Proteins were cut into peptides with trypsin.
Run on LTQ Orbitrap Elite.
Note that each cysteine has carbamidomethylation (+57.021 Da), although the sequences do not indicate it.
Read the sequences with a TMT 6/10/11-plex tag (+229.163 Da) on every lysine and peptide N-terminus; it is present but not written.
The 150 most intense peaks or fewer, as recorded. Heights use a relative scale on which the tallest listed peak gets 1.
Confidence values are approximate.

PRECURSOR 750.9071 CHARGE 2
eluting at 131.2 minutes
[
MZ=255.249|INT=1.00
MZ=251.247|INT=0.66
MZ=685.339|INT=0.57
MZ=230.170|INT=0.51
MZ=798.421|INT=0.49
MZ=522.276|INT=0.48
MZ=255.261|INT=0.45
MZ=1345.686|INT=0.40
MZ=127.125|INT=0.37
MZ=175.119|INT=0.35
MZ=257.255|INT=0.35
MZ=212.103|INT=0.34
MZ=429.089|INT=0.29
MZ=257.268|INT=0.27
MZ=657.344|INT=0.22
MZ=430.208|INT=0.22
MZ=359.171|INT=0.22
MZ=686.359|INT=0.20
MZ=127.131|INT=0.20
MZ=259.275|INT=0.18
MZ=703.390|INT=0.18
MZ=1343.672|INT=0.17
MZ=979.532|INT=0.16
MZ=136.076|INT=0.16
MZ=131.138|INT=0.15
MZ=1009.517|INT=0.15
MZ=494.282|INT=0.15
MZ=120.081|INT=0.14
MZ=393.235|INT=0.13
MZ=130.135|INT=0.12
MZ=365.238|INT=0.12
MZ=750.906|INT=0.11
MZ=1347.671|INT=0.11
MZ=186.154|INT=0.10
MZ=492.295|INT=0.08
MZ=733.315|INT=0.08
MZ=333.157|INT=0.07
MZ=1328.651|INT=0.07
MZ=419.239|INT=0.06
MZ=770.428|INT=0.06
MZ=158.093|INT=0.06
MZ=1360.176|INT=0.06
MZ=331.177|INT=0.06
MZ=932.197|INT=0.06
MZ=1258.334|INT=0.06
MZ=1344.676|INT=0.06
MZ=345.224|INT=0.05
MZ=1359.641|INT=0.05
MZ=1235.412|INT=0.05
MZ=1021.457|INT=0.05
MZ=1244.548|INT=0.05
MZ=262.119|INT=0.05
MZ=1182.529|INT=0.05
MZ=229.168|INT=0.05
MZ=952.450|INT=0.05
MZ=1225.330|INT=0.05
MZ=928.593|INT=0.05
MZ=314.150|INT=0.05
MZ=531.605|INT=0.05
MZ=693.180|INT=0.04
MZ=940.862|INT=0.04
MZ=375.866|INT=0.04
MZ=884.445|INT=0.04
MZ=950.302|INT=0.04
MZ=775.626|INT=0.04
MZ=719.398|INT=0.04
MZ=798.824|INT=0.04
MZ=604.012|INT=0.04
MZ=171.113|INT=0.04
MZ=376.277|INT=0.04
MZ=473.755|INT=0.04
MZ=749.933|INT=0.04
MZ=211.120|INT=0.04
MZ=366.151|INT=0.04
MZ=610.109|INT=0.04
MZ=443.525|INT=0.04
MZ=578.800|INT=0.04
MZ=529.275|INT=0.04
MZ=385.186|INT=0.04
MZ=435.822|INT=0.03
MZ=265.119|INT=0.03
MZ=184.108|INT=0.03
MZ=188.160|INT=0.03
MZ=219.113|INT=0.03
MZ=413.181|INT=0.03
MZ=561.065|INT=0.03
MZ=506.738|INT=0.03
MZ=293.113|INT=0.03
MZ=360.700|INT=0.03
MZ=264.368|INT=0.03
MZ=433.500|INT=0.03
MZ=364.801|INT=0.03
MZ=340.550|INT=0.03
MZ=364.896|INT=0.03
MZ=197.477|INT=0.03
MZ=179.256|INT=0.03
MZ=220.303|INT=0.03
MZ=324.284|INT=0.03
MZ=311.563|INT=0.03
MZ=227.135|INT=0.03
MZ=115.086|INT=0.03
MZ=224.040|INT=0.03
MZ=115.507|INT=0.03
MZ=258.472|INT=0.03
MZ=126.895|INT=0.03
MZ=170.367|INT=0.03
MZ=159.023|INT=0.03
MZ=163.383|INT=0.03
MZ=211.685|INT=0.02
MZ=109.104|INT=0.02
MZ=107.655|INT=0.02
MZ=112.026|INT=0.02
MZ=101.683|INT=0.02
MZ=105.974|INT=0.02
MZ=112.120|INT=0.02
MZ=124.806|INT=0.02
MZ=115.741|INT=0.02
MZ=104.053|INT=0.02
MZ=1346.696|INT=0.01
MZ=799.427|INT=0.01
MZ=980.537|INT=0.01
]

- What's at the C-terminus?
  Arginine (R).

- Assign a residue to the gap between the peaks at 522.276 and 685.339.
  The distance between the peaks is 163.063, which fits the residue mass of tyrosine (Y), 163.063.

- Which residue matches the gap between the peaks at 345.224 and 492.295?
  The peaks are 147.071 apart, matching phenylalanine (F) with residue mass 147.068.

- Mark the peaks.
  - 120.081: Imm-F
- 127.125: reporter
- 127.131: reporter
- 130.135: reporter
- 131.138: reporter
- 136.076: Imm-Y
- 158.093: y1-NH3
- 175.119: y1
- 230.170: whole tag
- 333.157: NFA internal
- 345.224: y3
- 359.171: PNF internal
- 365.238: a1
- 393.235: b1
- 430.208: PNFA internal
- 492.295: y4
- 494.282: a2
- 522.276: b2
- 529.275: PNFAV internal
- 657.344: a3
- 685.339: b3
- 686.359: y6-NH3
- 703.390: y6
- 750.906: precursor++
- 770.428: a4
- 798.421: b4
- 799.427: b4 iso1
- 979.532: y8
- 980.537: y8 iso1
- 1009.517: b6

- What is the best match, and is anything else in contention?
    YEYIPNFAVR, probability 0.99